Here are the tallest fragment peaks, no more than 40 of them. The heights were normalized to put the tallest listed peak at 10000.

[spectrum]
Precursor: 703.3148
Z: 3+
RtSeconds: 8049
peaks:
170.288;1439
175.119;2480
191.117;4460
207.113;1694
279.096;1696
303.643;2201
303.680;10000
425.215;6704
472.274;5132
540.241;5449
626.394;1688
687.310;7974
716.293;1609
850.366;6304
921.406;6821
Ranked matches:
* AFYDYIADDIAYFDYSR: 90%
Modifications: none; Chemical formula: C100H130N20O31; Precursor error: +0.7 ppm; Matched intensity: 64%; Backbone bonds with an ion: 6 of 16; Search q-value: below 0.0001; From protein: YjjG family noncanonical pyrimidine nucleotidase (IGS65_002100, A0AAX1K3D2); Protein's organism: Streptococcus mutans; Observed mass: 2106.923 Da
Fragment matches: y5 (687.310); y7 (921.406); y3 (425.215); y6 (850.366); y4 (540.241); a2 (191.117); y1 (175.119); internal-YD (279.096)

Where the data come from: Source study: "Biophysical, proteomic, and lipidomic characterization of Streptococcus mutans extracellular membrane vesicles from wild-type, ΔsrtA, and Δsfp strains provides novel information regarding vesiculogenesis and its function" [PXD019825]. Sample from Streptococcus mutans serotype C. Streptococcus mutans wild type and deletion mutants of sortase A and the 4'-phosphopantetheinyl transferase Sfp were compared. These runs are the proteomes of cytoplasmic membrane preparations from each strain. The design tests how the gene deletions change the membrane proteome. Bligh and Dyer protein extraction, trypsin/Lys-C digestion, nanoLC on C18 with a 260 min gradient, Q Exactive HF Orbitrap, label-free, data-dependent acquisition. Experimental condition: material: cytoplasmic membrane; medium: Terleckyj defined medium; genotype: wild type. The proteins had been digested by trypsin. Instrument used: Q Exactive HF.